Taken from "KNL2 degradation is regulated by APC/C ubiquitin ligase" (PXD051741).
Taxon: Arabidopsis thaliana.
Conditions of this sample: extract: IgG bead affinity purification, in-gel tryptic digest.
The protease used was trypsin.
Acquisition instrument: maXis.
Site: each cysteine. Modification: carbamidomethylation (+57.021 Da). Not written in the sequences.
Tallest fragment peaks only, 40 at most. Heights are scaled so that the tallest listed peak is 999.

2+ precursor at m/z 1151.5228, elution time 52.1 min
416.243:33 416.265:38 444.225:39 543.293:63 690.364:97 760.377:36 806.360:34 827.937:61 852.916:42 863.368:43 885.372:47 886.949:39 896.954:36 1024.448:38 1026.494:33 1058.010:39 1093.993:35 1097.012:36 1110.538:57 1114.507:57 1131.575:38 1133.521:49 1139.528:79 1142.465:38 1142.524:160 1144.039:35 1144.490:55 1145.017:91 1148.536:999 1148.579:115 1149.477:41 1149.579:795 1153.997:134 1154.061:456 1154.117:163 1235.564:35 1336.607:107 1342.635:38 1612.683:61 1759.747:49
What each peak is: 416.265 y3, 1612.683 y14, 1759.747 y15, 444.225 b5, 543.293 b6, 690.364 b7, 1114.507 y20-NH3(2+), 1142.524 precursor-H2O(2+)
Call: GVVGMVFGDNQSSNEDSYIQR
Probability correct: 0.60
Other candidates: none found
Neutral mass: 2301.031 Da